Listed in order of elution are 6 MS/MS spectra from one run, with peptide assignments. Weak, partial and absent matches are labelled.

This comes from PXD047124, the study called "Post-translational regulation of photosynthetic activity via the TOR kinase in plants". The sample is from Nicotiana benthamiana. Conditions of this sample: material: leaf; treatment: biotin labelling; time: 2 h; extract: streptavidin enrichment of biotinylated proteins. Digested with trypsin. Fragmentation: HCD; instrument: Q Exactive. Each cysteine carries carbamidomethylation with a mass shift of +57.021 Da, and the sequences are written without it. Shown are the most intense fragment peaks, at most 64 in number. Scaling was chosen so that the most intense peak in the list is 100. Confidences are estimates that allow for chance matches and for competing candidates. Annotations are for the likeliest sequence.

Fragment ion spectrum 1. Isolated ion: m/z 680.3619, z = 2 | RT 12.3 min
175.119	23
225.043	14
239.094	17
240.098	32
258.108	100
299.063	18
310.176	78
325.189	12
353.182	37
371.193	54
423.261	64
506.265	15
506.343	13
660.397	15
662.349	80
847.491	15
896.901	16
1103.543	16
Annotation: none made
Rank 1: not identified

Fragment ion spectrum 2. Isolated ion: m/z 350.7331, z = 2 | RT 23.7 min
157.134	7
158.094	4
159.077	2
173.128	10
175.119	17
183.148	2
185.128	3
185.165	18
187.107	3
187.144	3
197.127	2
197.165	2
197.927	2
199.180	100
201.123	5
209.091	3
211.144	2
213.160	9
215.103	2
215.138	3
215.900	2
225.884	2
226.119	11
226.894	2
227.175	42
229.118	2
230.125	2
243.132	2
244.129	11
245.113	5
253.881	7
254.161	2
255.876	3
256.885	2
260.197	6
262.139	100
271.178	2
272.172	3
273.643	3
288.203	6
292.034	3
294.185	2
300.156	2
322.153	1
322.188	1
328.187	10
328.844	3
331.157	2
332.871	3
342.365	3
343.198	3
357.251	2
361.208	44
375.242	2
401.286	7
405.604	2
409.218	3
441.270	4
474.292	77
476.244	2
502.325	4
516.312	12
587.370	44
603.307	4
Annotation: none made
Rank 1: unassigned

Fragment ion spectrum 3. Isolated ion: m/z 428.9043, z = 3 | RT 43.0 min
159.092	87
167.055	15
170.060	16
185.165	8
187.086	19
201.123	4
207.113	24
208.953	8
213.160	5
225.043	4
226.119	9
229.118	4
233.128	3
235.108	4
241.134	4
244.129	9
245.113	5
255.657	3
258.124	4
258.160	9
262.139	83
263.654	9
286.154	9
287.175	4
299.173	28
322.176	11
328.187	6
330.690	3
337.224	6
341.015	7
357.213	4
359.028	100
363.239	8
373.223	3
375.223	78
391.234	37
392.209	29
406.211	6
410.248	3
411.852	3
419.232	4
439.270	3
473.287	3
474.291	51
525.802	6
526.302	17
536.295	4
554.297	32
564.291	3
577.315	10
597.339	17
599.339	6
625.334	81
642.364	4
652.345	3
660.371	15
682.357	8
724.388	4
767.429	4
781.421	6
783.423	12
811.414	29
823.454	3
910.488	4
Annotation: none made
Rank 1: no confident match

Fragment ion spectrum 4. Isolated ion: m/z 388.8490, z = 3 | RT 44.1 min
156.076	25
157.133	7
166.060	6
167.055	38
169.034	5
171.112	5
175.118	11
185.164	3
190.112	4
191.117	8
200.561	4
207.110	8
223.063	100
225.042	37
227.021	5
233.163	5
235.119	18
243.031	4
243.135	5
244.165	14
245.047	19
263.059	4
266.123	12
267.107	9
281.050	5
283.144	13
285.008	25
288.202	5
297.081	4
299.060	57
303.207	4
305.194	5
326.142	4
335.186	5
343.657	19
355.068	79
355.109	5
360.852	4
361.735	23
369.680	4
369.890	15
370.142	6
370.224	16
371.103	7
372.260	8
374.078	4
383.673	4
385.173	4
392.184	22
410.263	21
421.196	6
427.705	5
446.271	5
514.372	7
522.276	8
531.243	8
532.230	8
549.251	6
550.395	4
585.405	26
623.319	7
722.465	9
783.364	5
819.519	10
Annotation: none made
Rank 1: not identified

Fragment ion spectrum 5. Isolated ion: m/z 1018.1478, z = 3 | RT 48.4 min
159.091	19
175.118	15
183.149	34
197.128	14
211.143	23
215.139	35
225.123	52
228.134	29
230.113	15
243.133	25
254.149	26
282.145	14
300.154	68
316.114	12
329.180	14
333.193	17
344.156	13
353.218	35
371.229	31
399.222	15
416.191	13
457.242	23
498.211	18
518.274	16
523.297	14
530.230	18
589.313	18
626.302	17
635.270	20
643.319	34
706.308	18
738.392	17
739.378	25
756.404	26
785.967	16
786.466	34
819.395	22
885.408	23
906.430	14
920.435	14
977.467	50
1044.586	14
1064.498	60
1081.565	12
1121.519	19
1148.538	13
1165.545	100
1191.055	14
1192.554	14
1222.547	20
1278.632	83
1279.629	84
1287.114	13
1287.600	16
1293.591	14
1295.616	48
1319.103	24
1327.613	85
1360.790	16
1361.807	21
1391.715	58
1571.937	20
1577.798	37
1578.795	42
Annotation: none made
Rank 1: no peptide assigned
Several fragments fit a peptide of similar m/z: INTQWLLTSGTTEANAWK (2+, m/z 1017.52): 228.134 b2+ | 329.180 b3+ | 333.193 y2+ | 457.242 b4+ | 518.274 y4+ | 589.313 y5+ | 643.319 b5+ | 756.404 b6+ | 819.395 y7+ | 977.467 y9+ | 1064.498 y10+ | 1165.545 y11+ | 1278.632 y12+ | 1391.715 y13+ | 1577.798 y14+

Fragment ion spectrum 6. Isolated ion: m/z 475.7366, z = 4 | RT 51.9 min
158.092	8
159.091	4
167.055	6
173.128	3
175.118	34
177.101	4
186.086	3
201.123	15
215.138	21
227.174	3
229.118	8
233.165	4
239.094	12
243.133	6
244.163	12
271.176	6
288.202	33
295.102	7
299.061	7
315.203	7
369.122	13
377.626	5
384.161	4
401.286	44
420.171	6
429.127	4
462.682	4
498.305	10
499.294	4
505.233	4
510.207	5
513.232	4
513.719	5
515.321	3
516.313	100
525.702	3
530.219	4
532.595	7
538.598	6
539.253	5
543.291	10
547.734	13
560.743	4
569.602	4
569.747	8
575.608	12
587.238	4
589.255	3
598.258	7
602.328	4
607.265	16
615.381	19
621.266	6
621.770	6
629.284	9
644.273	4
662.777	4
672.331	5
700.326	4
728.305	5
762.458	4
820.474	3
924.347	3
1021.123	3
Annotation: none made
Rank 1: no peptide assigned